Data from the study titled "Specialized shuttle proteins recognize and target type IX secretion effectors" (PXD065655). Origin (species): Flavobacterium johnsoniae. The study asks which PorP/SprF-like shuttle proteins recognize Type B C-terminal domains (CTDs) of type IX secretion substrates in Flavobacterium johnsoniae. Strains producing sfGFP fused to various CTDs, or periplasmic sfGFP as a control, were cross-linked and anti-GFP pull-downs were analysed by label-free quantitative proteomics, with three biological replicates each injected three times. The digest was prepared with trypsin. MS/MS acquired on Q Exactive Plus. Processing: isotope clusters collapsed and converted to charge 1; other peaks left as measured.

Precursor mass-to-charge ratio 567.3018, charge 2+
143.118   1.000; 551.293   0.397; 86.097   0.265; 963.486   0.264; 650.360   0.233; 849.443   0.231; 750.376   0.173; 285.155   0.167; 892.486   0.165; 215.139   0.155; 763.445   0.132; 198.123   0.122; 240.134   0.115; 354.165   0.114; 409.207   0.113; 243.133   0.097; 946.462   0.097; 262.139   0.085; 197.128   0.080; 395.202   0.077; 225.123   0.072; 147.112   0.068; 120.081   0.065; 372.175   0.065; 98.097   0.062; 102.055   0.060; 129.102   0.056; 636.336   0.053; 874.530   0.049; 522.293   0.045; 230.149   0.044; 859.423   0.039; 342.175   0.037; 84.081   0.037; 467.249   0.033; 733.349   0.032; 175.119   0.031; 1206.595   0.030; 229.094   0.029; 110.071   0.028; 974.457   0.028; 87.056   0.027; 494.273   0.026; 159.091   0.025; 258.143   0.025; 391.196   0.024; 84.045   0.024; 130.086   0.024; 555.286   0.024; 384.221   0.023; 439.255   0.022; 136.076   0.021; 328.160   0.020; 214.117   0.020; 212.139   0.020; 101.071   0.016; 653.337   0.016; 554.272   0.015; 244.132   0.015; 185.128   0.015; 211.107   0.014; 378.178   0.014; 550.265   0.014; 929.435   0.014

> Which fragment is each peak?
y1 +K at 147.112; y2 +D at 262.139; y3 +F at 409.207; y4 +L at 522.293; y5 +N at 636.336; y6 +N at 750.376; y7 +V at 849.443; y8 +N at 963.486; b2 +(cam)-LN at 285.155; b3 +V at 384.221; y1-H2O at 129.102; y1-NH3 at 130.086; y2-H2O at 244.132; y3-H2O at 391.196; y6-NH3 at 733.349; y8-NH3 at 946.462; a1 at 143.118; NV internal at 214.117; NN internal at 229.094; NVN internal at 328.160; NNL internal at 342.175; Imm-K-NH3 at 84.081; Imm-L/I at 86.097; Imm-N at 87.056; Imm-F at 120.081

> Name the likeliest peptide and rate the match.
(cam)-LNVNNLFDK [strong, 85%]; else none of these [very weak, 15%]

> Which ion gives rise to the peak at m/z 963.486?
The peak at m/z 963.486 is the ion y8, which here means the last 8 residues (NVNNLFDK), charge 1+.

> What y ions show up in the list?
y1, y2, y3, y4, y5, y6, y7 and y8.